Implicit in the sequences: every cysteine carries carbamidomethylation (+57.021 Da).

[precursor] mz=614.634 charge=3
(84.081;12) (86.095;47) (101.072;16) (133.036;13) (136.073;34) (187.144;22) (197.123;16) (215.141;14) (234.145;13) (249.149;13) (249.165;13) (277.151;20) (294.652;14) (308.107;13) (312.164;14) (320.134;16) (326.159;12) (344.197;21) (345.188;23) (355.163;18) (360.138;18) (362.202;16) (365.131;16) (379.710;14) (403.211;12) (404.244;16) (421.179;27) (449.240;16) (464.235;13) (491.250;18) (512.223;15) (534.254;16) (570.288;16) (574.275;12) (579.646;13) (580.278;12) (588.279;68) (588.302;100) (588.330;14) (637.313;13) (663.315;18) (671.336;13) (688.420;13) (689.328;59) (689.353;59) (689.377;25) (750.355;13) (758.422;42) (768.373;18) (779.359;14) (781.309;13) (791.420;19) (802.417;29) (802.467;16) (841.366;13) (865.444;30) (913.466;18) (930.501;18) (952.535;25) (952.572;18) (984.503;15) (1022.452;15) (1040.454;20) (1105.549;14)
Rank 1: LTDFGFCAQITPEQSK (confidence 0.99)
Modified residues: only the fixed ones; Formula: C81H124N20O27S; Calculated mass: 1840.8666 Da; Share of listed intensity explained: 44%; Bonds covered: 10 of 15; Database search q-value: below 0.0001; Order not shown by the fragments: L1-T2, D3-G5, F6-C7, S15-K16
Assigned peaks:
(84.081;12) [imm. K-NH3] (86.095;47) [imm. L/I] (101.072;16) [imm. Q] (133.036;13) [unassigned] (136.073;34) [unassigned] (187.144;22) [a2] (197.123;16) [unassigned] (215.141;14) [b2] (234.145;13) [y2] (249.149;13) [unassigned] (249.165;13) [unassigned] (277.151;20) [unassigned] (294.652;14) [y5²⁺] (308.107;13) [unassigned] (312.164;14) [unassigned] (320.134;16) [unassigned] (326.159;12) [unassigned] (344.197;21) [y3-H2O] (345.188;23) [unassigned] (355.163;18) [internal PEQ] (360.138;18) [internal CAQ] (362.202;16) [y3] (365.131;16) [internal GFC] (379.710;14) [unassigned] (403.211;12) [unassigned] (404.244;16) [unassigned] (421.179;27) [unassigned] (449.240;16) [unassigned] (464.235;13) [unassigned] (491.250;18) [y4] (512.223;15) [unassigned] (534.254;16) [b5] (570.288;16) [y5-H2O] (574.275;12) [unassigned] (579.646;13) [unassigned] (580.278;12) [unassigned] (588.279;68) [unassigned] (588.302;100) [y5] (588.330;14) [unassigned] (637.313;13) [unassigned] (663.315;18) [b6-H2O] (671.336;13) [y6-H2O] (688.420;13) [unassigned] (689.328;59) [unassigned] (689.353;59) [y6] (689.377;25) [unassigned] (750.355;13) [unassigned] (758.422;42) [unassigned] (768.373;18) [unassigned] (779.359;14) [unassigned] (781.309;13) [unassigned] (791.420;19) [unassigned] (802.417;29) [y7] (802.467;16) [unassigned] (841.366;13) [b7] (865.444;30) [unassigned] (913.466;18) [y8-NH3] (930.501;18) [y8] (952.535;25) [unassigned] (952.572;18) [unassigned] (984.503;15) [y9-NH3] (1022.452;15) [b9-H2O] (1040.454;20) [b9] (1105.549;14) [unassigned]

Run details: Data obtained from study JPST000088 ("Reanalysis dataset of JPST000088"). The biological material was derived from Homo sapiens. Raw data were re-searched with three search engines and a combined score under target-decoy FDR control. Runs are repeated analyses of the same fibroblast line, with no experimental groups. Proteins were proteolysed with trypsin. Analysis was carried out on TripleTOF 5600.